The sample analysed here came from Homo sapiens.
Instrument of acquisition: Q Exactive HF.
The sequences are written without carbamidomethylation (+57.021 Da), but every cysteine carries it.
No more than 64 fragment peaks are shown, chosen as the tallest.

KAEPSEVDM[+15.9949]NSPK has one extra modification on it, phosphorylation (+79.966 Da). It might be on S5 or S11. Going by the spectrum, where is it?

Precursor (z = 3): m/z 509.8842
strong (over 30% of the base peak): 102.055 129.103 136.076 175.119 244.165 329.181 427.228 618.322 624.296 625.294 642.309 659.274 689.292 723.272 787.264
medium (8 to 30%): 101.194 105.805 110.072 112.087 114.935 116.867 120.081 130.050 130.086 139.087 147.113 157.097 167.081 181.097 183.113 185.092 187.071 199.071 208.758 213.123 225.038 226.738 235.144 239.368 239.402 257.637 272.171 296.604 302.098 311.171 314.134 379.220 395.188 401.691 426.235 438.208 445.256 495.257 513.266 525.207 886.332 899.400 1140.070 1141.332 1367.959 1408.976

The signal assigned to b5 at 513.266, b6 at 642.309 and y6 at 787.264 is compatible with S11 and not with S5. The site is S11: KAEPSEVDM[+15.9949]NS[+79.9663]PK.

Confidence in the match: 99%
Peak identities: 102.055 is immonium E | 129.103 is y1-H2O | 130.086 is y1-NH3 | 147.113 is y1 | 157.097 is y3-H3PO4++ | 167.081 is int(PS-H2O) | 183.113 is b2-NH3 | 185.092 is int(PS) | 244.165 is y2 | 311.171 is b3-H2O | 314.134 is int(EPS) | 329.181 is b3 | 426.235 is b4 | 427.228 is y4-H3PO4 | 495.257 is b5-H2O | 513.266 is b5 | 525.207 is y4 | 624.296 is b6-H2O | 642.309 is b6 | 689.292 is y6-H3PO4 | 723.272 is y6-CH4SO | 787.264 is y6 | 886.332 is y7